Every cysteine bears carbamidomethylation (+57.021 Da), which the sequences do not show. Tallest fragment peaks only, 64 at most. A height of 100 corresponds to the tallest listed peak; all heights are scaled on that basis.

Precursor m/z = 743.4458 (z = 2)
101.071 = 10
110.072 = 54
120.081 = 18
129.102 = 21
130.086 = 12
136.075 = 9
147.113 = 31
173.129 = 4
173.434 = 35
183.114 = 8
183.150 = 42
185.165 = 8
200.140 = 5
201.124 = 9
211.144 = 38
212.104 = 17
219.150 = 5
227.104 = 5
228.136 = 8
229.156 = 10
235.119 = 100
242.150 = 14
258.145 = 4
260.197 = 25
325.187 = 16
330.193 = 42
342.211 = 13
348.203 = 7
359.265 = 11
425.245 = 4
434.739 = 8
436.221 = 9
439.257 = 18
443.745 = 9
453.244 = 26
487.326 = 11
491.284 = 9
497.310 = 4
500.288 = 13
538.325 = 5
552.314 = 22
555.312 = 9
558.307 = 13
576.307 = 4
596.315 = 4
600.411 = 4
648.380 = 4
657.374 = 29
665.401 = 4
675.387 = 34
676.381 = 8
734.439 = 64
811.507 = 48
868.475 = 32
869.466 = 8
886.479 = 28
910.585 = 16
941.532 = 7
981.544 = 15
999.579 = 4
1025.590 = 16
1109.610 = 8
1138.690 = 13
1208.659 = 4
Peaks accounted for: 147.11 y1, 260.20 y2, 359.27 y3, 487.33 y4, 600.41 y5, 811.51 y7, 910.59 y8, 1025.59 y9, 1138.69 y10, 235.12 b2, 348.20 b3, 576.31 b5, 675.39 b6, 886.48 b8, 443.75 b8^2, 999.58 b9, 500.29 b9^2, 129.10 y1-18, 130.09 y1-17, 330.19 b3-18, 558.31 b5-18, 657.37 b6-18, 868.48 b8-18, 869.47 b8-17, 434.74 b8-18^2, 981.54 b9-18, 491.28 b9-18^2, 1109.61 b10-18, 555.31 b10-18^2, 734.44 p-18^2, 183.15 internal-PL-28, 200.14 internal-NL-28, 211.14 internal-PL, 212.10 internal-PN, 228.14 internal-NL, 242.15 internal-LQ, 325.19 internal-PNL, 439.26 internal-PLID, 453.24 internal-PNLQ, 538.33 internal-PLIDV, 552.31 internal-PNLQV, 665.40 internal-PNLQVI, 101.07 immonium Q, 110.07 immonium H
Top candidate: HPLIDVPNLQVIK
Chance of being right: 99%
Alternative assignments: none
PTMs: none | Theoretical neutral mass: 1484.8715 Da | Precursor mass error: +3.7 ppm | Matched intensity: 84% | Backbone bonds with an ion: 10 of 12 | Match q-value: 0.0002 | Residues whose order the peaks leave open: H1-P2, P7-N8

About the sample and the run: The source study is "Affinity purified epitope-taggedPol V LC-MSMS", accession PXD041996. Sample organism: Arabidopsis thaliana. Conditions of this sample: strain: T87 cell line; material: cultured cells; genotype: stably expressing 3xFLAG-10xHis-NRPE1 and GFP; extract: anti-FLAG affinity purified Pol V complex; medium: JPL3 medium. The peptides result from digestion with trypsin. For these measurements the instrument was Q Exactive and fragmentation was done by HCD.